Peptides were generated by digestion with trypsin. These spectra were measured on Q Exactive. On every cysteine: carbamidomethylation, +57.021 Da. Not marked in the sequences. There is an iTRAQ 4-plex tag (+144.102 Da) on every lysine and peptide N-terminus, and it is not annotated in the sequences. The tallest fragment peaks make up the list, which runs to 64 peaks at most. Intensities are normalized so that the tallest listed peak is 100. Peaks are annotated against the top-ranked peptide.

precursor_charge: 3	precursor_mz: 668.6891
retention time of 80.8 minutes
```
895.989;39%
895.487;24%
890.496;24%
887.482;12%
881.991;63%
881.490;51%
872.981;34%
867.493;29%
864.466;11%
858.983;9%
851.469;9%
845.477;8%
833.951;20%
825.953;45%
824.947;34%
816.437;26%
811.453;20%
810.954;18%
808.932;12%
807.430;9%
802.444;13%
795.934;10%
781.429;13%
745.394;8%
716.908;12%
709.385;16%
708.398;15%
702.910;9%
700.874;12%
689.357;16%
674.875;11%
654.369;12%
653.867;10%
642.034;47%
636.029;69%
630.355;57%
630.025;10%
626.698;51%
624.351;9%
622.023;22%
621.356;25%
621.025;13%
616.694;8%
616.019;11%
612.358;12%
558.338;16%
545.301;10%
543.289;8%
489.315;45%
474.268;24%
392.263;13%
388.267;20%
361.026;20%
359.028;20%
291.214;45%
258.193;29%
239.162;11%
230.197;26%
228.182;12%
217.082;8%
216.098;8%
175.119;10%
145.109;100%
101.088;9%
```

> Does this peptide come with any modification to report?
Yes, it has phosphorylation on S11.

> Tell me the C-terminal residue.
K (lysine).

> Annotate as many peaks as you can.
- y1 +K, 291.214
- y2 +T, 392.263
- y3 +P, 489.315
- b1 +L, 258.193
- b3 +SE, 474.268
- b5 +SQ, 689.357
- b6 +L, 802.444
- b10^2+, 674.875
- y4-H3PO4, 558.338
- y11-H3PO4^2+, 716.908
- y12-H3PO4^2+, 781.429
- y13-H3PO4^2+, 824.947
- b4-H2O, 543.289
- b11-H3PO4^2+, 709.385
- a1, 230.197
- precursor-H3PO4^3+, 636.029
- intact tag, 145.109

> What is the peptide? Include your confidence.
LSESQLSFRRS[Phospho]PTK, 0.98

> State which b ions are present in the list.
b1, b3, b5, b6 and b10.